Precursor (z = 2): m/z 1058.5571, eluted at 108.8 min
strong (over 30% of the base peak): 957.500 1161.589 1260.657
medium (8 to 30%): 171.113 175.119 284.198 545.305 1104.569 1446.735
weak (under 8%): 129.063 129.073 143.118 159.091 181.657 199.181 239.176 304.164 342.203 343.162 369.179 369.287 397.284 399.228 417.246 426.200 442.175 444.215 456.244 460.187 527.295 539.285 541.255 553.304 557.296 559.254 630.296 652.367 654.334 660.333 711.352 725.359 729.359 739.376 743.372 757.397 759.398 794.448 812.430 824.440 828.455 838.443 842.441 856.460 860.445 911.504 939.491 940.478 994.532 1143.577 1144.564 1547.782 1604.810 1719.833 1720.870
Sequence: VALIDGTWVGFPTVDQIER
Match confidence: firm
Could also be: none
Modifications: none; Elemental formula: C97H150N24O29; Calculated monoisotopic mass: 2115.1001 Da; Share of listed intensity explained: 80%; Bonds covered: 17 of 18
Peaks accounted for: 143.118 -> a2+; 159.091 -> Imm-W; 171.113 -> b2+; 175.119 -> y1+; 284.198 -> b3+; 304.164 -> y2+; 342.203 -> internal LID; 343.162 -> internal VDQ; 369.287 -> a4+; 397.284 -> b4+; 417.246 -> y3+; 456.244 -> internal VDQI; 527.295 -> y4-H2O+; 545.305 -> y4+; 652.367 -> b7-H2O+; 660.333 -> y5+; 759.398 -> y6+; 838.443 -> b8-H2O+; 842.441 -> y7-H2O+; 856.460 -> b8+; 860.445 -> y7+; 939.491 -> y8-H2O+; 940.478 -> y8-NH3+; 957.500 -> y8+; 994.532 -> b10-H2O+; 1104.569 -> y9+; 1143.577 -> y10-H2O+; 1144.564 -> y10-NH3+; 1161.589 -> y10+; 1260.657 -> y11+; 1446.735 -> y12+; 1547.782 -> y13+; 1604.810 -> y14+; 1719.833 -> y15+

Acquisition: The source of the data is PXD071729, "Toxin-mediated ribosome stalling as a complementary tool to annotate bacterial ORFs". The sample is from Mycobacterium tuberculosis H37Rv. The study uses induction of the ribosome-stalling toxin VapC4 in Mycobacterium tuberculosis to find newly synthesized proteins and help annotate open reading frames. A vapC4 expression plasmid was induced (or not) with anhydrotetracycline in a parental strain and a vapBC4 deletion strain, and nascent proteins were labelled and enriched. Digestion enzyme: trypsin. MS/MS acquired on Orbitrap Eclipse.